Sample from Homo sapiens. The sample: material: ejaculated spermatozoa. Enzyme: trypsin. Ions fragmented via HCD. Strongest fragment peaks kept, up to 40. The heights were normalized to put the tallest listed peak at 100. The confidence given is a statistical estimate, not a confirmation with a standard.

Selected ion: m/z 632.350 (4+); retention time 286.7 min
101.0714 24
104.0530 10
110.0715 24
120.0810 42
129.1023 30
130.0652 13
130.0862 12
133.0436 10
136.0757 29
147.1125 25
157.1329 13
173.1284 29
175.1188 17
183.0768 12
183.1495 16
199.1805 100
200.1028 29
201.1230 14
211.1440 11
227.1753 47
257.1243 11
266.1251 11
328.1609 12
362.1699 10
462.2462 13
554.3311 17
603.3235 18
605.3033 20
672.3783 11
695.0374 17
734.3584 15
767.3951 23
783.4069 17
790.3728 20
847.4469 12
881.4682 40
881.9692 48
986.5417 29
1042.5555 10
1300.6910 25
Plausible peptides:
1. LLAQQPLPVHQPHSLVSEGFTVK via the M+1 peak	moderate, 80%
2. LLAQQ[Deamidated]PLPVHQPHSLVSEGFTVK	very weak, 5%
3. LLAQ[Deamidated]QPLPVHQPHSLVSEGFTVK	very weak, 5%
Protein: Parkin coregulated gene protein (PACRG, Q96M98)
Position in protein: 23-45
Neutral mass: 2525.371 Da (M+1 peak)
Fragment annotation (best match):
101.0714 Q immonium
110.0715 H immonium
120.0810 F immonium
129.1023 y1-H2O
130.0862 y1-NH3
147.1125 y1
173.1284 SL-CO internal
183.1495 PL-CO internal
199.1805 a2
200.1028 AQ internal
201.1230 SL internal
211.1440 PL internal
227.1753 b2
257.1243 QQ internal
266.1251 HQ internal
328.1609 AQQ internal
462.2462 PVHQ internal
554.3311 b5
672.3783 PLPVHQ internal
767.3951 y7
783.4069 y14²⁺
881.4682 y16²⁺
881.9692 y16²⁺ iso1
986.5417 y18²⁺
1300.6910 y12